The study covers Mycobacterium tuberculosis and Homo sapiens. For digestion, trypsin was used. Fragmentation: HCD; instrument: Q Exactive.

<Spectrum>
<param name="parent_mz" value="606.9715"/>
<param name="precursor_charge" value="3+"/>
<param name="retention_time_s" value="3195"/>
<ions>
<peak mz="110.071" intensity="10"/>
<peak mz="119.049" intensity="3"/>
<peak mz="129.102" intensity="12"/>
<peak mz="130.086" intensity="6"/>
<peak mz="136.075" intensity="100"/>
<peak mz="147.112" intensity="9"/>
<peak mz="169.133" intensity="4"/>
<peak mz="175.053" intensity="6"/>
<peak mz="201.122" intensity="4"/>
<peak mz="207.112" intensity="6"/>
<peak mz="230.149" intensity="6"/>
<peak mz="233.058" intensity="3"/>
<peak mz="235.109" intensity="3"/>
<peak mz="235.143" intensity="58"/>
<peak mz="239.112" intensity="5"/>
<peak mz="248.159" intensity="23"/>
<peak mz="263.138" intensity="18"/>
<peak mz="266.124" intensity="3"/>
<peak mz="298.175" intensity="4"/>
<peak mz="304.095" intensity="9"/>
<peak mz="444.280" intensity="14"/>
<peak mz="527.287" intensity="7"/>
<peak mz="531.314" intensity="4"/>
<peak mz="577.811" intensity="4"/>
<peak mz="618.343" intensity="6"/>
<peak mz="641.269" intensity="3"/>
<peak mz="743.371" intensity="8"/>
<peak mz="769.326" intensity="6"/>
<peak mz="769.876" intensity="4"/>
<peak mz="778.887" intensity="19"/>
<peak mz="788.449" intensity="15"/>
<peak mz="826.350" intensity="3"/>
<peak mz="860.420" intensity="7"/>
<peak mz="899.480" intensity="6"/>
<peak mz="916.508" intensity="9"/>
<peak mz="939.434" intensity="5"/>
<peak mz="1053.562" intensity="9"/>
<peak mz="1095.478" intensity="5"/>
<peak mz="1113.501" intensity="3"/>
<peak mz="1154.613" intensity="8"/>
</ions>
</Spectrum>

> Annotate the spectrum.
147.112 -> y1+ | 248.159 -> y2+ | 444.280 -> y4+ | 531.314 -> y5+ | 618.343 -> y6+ | 788.449 -> y8+ | 916.508 -> y9+ | 1053.562 -> y10+ | 527.287 -> y10++ | 1154.613 -> y11+ | 577.811 -> y11++ | 743.371 -> y14++ | 778.887 -> y15++ | 860.420 -> y16++ | 263.138 -> b2+ | 129.102 -> y1-H2O+ | 130.086 -> y1-NH3+ | 230.149 -> y2-H2O+ | 899.480 -> y9-NH3+ | 769.876 -> y15-H2O++ | 235.143 -> a2+ | 175.053 -> internal AC | 201.122 -> internal VT | 207.112 -> internal YA-CO | 233.058 -> internal CE | 235.109 -> internal YA | 239.112 -> internal TH | 266.124 -> internal HQ | 298.175 -> internal PVT | 304.095 -> internal ACE | 110.071 -> Imm-H | 136.075 -> Imm-Y

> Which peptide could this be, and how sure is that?
VYACEVTHQGLSSPVTK [very high]

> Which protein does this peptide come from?
Immunoglobulin kappa constant (IGKC, P01834, Homo sapiens), residues 84 to 100 (not unique: other genes encoding it, 1).

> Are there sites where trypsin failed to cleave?
The peptide contains none.